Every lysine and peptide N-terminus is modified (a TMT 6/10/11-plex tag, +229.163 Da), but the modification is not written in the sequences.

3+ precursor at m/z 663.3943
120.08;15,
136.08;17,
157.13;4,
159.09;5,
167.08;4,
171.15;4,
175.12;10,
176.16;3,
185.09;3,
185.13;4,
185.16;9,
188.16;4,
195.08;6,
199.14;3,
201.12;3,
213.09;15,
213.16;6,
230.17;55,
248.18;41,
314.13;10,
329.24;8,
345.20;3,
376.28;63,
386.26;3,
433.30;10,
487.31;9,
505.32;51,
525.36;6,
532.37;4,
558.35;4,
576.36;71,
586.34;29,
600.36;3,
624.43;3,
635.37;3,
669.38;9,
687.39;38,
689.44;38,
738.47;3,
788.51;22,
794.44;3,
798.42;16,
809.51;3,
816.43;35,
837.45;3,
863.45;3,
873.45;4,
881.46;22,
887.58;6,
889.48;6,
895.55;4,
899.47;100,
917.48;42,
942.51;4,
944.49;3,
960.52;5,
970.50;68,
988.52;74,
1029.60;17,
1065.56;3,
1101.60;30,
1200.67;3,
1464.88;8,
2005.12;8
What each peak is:
899.47 b7-H2O
988.52 b8
970.50 b8-H2O
376.28 y1
230.17 intact tag
505.32 y2
917.48 b7
687.39 b5
816.43 b6
1101.60 b9
586.34 b4
798.42 b6-H2O
669.38 b5-H2O
487.31 a3
185.16 int IV-CO
329.24 b1
887.58 y6
213.16 int IV
889.48 a7
960.52 a8
558.35 a4
157.13 int AL-CO
185.13 int AL
386.26 b2
Interpretation: VGEATETALIVLGEK
Chance of being right: 70%
Not ruled out: VGEATETALVILGEK, 25%
The order of two neighbouring residues is in doubt.

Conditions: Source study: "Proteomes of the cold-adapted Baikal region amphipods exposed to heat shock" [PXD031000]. Sample details: organism: Eulimnogammarus cyaneus; material: whole body; mixed conditions: heat shock (24.6 °C, 24 h), control 6 °C before and after exposition, pooled reference. The peptides result from digestion with trypsin. Which instrument? Q Exactive. The software merged each recognised isotope cluster into one peak at charge 1.